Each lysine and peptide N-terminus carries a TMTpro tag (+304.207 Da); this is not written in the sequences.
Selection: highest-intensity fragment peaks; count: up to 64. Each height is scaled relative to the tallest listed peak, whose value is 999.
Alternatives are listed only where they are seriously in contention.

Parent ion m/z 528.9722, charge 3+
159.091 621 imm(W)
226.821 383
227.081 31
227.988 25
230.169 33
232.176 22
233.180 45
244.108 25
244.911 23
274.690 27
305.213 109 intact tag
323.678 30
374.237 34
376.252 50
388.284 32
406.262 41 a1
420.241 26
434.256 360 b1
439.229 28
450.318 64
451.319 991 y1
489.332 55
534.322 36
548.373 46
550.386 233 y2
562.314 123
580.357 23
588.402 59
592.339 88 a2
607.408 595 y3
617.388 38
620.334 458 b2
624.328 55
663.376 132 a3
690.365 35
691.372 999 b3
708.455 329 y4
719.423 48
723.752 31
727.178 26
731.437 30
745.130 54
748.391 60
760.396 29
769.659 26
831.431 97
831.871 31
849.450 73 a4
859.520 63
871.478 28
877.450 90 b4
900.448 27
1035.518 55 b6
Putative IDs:
- EWAWTGVK: 99%
Modifications: only the fixed ones
Error: -0.6 ppm
Explained intensity: 73%
Bonds covered: 7 of 7
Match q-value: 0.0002
Protein match: Uncharacterized protein (Bd0276, Q6MR25)
Position in protein: 192-199
Measured neutral mass: 1583.895 Da

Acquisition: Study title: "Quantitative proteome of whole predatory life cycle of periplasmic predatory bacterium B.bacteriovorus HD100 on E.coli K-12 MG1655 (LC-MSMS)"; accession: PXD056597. The material is from Bdellovibrio bacteriovorus HD100. Sample conditions: strain: HD100 and K-12 MG1655; material: cell pellet; genotype: wild type; medium: Ca/HEPES buffer. Peptides were generated by digestion with trypsin. Tandem mass spectra were obtained on Orbitrap Fusion Lumos.